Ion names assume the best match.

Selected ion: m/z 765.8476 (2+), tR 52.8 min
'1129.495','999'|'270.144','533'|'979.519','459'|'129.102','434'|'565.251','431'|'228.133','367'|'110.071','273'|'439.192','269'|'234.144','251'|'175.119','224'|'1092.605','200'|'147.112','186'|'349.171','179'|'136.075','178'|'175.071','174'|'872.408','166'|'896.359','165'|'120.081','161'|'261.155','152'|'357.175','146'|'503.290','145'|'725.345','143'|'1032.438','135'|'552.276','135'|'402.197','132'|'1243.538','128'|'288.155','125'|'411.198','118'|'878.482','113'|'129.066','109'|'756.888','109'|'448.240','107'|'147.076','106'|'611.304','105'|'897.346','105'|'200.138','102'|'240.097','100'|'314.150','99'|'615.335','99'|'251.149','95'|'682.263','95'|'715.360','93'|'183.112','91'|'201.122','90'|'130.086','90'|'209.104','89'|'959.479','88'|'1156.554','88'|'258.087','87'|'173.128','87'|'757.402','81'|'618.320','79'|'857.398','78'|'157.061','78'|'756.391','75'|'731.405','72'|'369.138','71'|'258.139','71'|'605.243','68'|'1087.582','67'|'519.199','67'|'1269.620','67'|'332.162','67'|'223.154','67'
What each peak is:
y1 +K	147.112
y2 +S	234.144
y3 +D	349.171
y4 +V	448.240
y5 +Y	611.304
y6 +N	725.345
y7 +F	872.408
y8 +C(+57.02)	1032.438
y9 +P	1129.495
y9 2+	565.251
y10 +N	1243.538
b2 +SS	175.071
b3 +L	288.155
b4 +N	402.197
y1-H2O	129.102
y1-NH3	130.086
b2-H2O	157.061
b3-H2O	270.144
a2	147.076
int. SL-CO	173.128
int. SL-H2O	183.112
int. LN-CO	200.138
int. SL	201.122
int. LN	228.133
int. NPC(+57.02)F	519.199
int. PC(+57.02)FNY	682.263
imm(F)	120.081
imm(Y)	136.075
Ranked matches:
1) SSLNPC(+57.02)FNYVDSK (confidence 0.99)
Error: -0.9 ppm
Intensity explained: 56%
Protein: Apolipophorins (100120378, A0A7M7G5E8)
Position in protein: 2999-3011
Species: Nasonia vitripennis
Observed mass: 1529.681 Da
Order not shown by the fragments: none

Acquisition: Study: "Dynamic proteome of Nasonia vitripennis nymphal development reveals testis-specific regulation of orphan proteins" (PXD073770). Taxonomy: Nasonia vitripennis. The sample was digested using trypsin. Data were collected on Q Exactive HF.